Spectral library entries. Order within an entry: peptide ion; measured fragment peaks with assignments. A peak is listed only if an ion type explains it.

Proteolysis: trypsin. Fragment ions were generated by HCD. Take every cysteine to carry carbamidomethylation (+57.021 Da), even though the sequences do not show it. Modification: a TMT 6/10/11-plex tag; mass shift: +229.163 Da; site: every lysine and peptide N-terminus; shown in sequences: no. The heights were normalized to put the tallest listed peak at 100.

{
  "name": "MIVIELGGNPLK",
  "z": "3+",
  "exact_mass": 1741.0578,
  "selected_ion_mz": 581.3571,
  "data": [[115.049, 4, "int. GG"], [143.117, 2, "int. LG-CO"], [171.112, 7, "int. LG"], [172.071, 4, "int. GN"], [183.148, 17, "int. PL-CO"], [211.143, 4, "int. PL"], [215.138, 4, "int. IE-CO"], [225.122, 3, "int. IE-H2O"], [228.133, 2, "int. LGG"], [229.092, 5, "int. GGN"], [230.169, 36, "tag ion"], [243.133, 4, "int. IE"], [293.708, 23, "y3(2+)"], [333.214, 7, "a1"], [361.208, 29, "b1"], [376.273, 78, "y1"], [446.297, 8, "a2"], [474.292, 52, "b2"], [489.356, 47, "y2"], [545.364, 8, "a3"], [568.398, 3, "y3-H2O"], [573.359, 100, "b3"], [586.408, 75, "y3"], [658.448, 5, "a4"], [686.442, 56, "b4"], [700.450, 4, "y4"], [757.470, 3, "y5"], [787.489, 9, "a5"], [797.466, 3, "b5-H2O"], [814.491, 9, "y6"], [815.484, 79, "b5"], [928.565, 7, "b6"], [985.589, 4, "b7"], [1042.608, 4, "b8"], [1156.652, 2, "b9"]]
}
Confidence: 99%

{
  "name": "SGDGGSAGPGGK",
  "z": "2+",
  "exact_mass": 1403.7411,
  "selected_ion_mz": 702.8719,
  "data": [[230.169, 100, "tag ion"], [289.205, 10, "a1"], [317.200, 15, "b1"], [374.221, 8, "b2"], [376.273, 18, "y1"], [430.243, 3, "y8(2+)"], [433.294, 15, "y2"], [489.247, 80, "b3"], [490.315, 4, "y3"], [546.269, 9, "b4"], [575.292, 4, "a5"], [587.367, 51, "y4"], [603.289, 16, "b5"], [644.388, 67, "y5"], [662.325, 16, "a6"], [672.310, 6, "b6-H2O"], [690.320, 35, "b6"], [693.866, 20, "precursor-H2O(2+)"], [715.424, 24, "y6"], [733.362, 18, "a7"], [743.346, 7, "b7-H2O"], [761.355, 32, "b7"], [790.383, 6, "a8"], [800.367, 5, "b8-H2O"], [802.457, 10, "y7"], [818.377, 47, "b8"], [859.473, 8, "y8"], [898.484, 5, "y9-H2O"], [915.426, 3, "b9"], [916.497, 58, "y9"], [972.452, 9, "b10"], [1029.472, 10, "b11"], [1031.522, 6, "y10"], [1088.546, 16, "y11"]]
}
Confidence: 99%

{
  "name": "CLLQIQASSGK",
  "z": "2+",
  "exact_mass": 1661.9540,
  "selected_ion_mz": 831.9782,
  "data": [[230.169, 76, "tag ion"], [242.149, 8, "int. LQ"], [355.232, 4, "int. LLQ"], [362.204, 26, "a1"], [376.274, 16, "y1"], [390.198, 66, "b1"], [433.295, 24, "y2"], [475.287, 29, "a2"], [503.281, 62, "b2"], [520.326, 24, "y3"], [588.368, 10, "a3"], [607.357, 36, "y4"], [616.364, 73, "b3"], [678.394, 44, "y5"], [716.423, 15, "a4"], [744.422, 100, "b4"], [788.439, 6, "y6-H2O"], [789.424, 12, "y6-NH3"], [806.452, 45, "y6"], [823.466, 13, "precursor-NH3(2+)"], [829.511, 5, "a5"], [857.506, 29, "b5"], [919.533, 32, "y7"], [957.569, 5, "a6"], [985.560, 23, "b6"], [1030.567, 9, "y8-NH3"], [1047.592, 28, "y8"], [1056.601, 13, "b7"], [1143.633, 7, "b8"], [1160.677, 16, "y9"], [1230.662, 6, "b9"], [1273.758, 6, "y10"]]
}
Confidence: 99%

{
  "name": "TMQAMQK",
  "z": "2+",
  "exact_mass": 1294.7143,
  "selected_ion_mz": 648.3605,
  "data": [[200.102, 3, "int. QA"], [230.169, 100, "tag ion"], [260.105, 4, "int. MQ"], [303.221, 15, "a1"], [331.141, 5, "int. MQA"], [331.216, 31, "b1"], [376.273, 33, "y1"], [434.261, 10, "a2"], [444.245, 2, "b2-H2O"], [462.256, 24, "b2"], [486.320, 3, "y2-H2O"], [487.305, 6, "y2-NH3"], [504.331, 23, "y2"], [562.318, 13, "a3"], [590.313, 44, "b3"], [633.354, 11, "a4"], [635.370, 24, "y3"], [639.356, 5, "precursor-H2O(2+)"], [639.847, 8, "precursor-NH3(2+)"], [661.349, 37, "b4"], [706.406, 27, "y4"], [764.395, 7, "a5"], [792.389, 24, "b5"], [817.437, 6, "y5-NH3"], [834.464, 16, "y5"], [892.451, 6, "a6"], [920.446, 15, "b6"], [965.504, 20, "y6"]]
}
Confidence: 99%